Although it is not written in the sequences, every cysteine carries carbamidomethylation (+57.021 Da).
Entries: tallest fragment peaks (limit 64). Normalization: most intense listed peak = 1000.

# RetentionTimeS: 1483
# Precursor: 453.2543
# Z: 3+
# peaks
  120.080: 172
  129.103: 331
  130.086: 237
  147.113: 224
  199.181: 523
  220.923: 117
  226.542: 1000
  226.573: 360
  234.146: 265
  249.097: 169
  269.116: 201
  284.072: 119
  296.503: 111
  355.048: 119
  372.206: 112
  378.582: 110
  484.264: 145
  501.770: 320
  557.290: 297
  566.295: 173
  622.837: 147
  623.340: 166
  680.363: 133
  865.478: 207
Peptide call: LIEHGKFEGLSK (99%)
Calculated monoisotopic mass: 1356.7402 Da; Precursor error: +0.7 ppm; Share of listed intensity explained: 55%; Cleavages seen: 7 of 11; Protein match: Methylthioribose-1-phosphate isomerase (mtnA, A0A1M7RUE6); Protein positions: 110-121; Species: Fervidobacterium gondwanense; Stretches of unproven order: G5-K6, F7-L10
Explained peaks:
199.181: a2
129.103: y1-H2O
501.770: y9²⁺
557.290: y10-H2O²⁺
234.146: y2
130.086: y1-NH3
147.113: y1
865.478: y8
566.295: y10²⁺
120.080: imm F
623.340: y11²⁺ iso1
622.837: y11²⁺
680.363: y6

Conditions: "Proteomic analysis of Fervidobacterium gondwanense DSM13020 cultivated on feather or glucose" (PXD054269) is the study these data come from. The sample was sourced from Fervidobacterium gondwanense DSM 13020. Experimental condition: strain: DSM 13020; genome: CP126501. The proteins were cleaved with trypsin. MS/MS acquired on Orbitrap Exploris 480.